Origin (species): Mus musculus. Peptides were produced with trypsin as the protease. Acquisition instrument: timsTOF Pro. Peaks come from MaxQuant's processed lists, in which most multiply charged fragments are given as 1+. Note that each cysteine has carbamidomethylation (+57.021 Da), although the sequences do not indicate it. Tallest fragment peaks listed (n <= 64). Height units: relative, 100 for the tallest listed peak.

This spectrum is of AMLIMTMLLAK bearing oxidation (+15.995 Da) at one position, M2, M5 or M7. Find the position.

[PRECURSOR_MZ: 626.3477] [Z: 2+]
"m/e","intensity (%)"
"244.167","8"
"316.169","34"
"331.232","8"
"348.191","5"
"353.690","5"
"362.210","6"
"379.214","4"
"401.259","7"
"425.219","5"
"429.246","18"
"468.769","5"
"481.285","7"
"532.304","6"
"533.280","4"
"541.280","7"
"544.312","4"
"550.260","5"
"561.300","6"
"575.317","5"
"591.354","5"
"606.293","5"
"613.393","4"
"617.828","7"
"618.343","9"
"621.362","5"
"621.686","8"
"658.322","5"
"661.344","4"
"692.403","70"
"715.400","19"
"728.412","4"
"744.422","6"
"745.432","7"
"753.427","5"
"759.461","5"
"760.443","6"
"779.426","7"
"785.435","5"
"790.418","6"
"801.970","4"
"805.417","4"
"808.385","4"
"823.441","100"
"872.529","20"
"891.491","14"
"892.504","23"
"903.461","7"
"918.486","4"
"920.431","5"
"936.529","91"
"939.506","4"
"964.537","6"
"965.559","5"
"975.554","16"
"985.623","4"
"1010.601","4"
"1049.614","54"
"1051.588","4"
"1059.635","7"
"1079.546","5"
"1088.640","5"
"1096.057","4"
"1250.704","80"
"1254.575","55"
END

The modification is located at M7, i.e. AMLIMTM[Oxidation]LLAK. y5 at 591.354, b6 at 661.344 and y6 at 692.403 can be matched with the modification on M7, but not with it on M5. Judged by y6 at 692.403, y7 at 823.441 and y8 at 936.529, the fit is to M7 and not to M2.

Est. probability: 0.99
Fragment ions: {"b3": 316.169, "y3": 331.232, "y8++": 468.769, "y5": 591.354, "precursor-NH3++": 617.828, "b6": 661.344, "y6": 692.403, "b7": 808.385, "y7": 823.441, "y8-CH4SO": 872.529, "b8-H2O": 903.461, "y8": 936.529, "y9": 1049.614}